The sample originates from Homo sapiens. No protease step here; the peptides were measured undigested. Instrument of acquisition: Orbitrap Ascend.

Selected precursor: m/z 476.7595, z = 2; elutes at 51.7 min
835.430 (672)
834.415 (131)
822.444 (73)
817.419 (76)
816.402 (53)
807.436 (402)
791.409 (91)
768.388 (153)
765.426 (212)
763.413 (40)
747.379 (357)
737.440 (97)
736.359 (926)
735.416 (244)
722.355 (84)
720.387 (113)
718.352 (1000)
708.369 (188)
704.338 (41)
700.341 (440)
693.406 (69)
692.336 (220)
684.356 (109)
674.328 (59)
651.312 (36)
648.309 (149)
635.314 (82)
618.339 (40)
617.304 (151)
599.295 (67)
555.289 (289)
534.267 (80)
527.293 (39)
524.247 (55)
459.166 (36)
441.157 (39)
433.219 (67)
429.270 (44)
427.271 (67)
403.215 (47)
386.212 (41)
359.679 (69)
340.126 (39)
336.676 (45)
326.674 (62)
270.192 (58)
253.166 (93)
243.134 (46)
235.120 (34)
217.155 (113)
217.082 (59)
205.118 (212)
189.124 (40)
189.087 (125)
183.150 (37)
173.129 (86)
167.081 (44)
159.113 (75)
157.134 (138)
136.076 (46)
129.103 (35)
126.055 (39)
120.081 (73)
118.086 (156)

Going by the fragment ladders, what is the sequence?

Precursor record: m/z 476.7595 | charge 2+ | neutral mass 951.504 Da.

Starting from a proton (1.007), the b series reads from the N-terminus:
b ion 433.219: +432.212 = an unread stretch
b ion 534.267: +101.048 = T
b ion 635.314: +101.047 = T
b ion 736.359: +101.045 = T
b ion 835.430: +99.071 = V
Gap between the last b ion and the whole peptide (MH+, less water): 99.07 = V

Putting the steps together: [432.212]TTTVV. This is not a full sequence.

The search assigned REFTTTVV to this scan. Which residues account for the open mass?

Gap 432.212 -> REF (432.212)
The peptide's calculated mass is 951.503 Da.

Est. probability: 0.99
Peak annotations: 118.086 (y1), 120.081 (immonium F), 217.155 (y2), 359.679 (b6-H2O 2+), 433.219 (b3), 534.267 (b4), 617.304 (b5-H2O), 635.314 (b5), 708.369 (a6), 718.352 (b6-H2O), 736.359 (b6), 807.436 (a7), 817.419 (b7-H2O), 835.430 (b7)
Probably co-isolated: SEFRAGVSV, 2+, precursor 476.25. Ions: 205.118 (y2), 217.082 (b2), 648.309 (b6), 735.416 (y7), 747.379 (b7), 834.415 (b8)